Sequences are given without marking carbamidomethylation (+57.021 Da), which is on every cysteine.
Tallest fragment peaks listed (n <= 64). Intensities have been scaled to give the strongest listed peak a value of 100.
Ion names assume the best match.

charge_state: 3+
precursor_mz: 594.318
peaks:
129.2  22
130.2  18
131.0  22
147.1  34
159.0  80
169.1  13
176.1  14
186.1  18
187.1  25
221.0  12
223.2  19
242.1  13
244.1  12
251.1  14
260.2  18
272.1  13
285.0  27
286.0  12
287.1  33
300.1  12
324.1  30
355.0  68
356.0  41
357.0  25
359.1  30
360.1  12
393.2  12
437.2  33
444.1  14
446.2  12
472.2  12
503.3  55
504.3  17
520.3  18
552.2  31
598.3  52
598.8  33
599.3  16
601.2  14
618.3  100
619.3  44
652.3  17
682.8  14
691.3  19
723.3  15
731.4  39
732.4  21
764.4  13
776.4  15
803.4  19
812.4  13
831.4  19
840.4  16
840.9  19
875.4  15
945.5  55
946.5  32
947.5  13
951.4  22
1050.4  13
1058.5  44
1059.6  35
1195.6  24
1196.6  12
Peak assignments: 147.1 (y1); 260.2 (y2); 446.2 (y3); 503.3 (y4); 618.3 (y5); 731.4 (y6); 945.5 (y8); 1058.5 (y9); 1195.6 (y10); 598.3 (y10^2+); 691.3 (y11^2+); 812.4 (y13^2+); 840.9 (y14^2+); 287.1 (b3); 723.3 (b6); 951.4 (b8); 1050.4 (b9); 601.2 (y5-NH3); 831.4 (y14-H2O^2+); 131.0 (a2 or y2^2+); 504.3 (y4 isotope); 619.3 (y5 isotope); 732.4 (y6 isotope); 946.5 (y8 isotope); 1059.6 (y9 isotope); 1196.6 (y10 isotope)
Putative peptide: TGQIWHIDVIN[+0.9840]GWIK - 98%
Modified residues: deamidation on N11
Calculated monoisotopic mass: 1779.9308 Da
Share of listed intensity explained: 49%
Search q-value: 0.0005
Protein match: Phytanoyl-CoA dioxygenase (Tery_3102, Q10ZT9)
Residues: 128-142
Protein's organism: Trichodesmium erythraeum

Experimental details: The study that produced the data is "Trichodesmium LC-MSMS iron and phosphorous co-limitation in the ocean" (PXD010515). The sample originates from Trichodesmium erythraeum IMS101. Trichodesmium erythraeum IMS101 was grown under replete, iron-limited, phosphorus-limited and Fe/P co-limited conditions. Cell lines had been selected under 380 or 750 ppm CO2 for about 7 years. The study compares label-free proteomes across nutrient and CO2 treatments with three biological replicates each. Sample details: strain: IMS101. Protein digestion was performed with trypsin. The measurements were made on Orbitrap Fusion. Expect fragment mass errors of up to 0.5 m/z.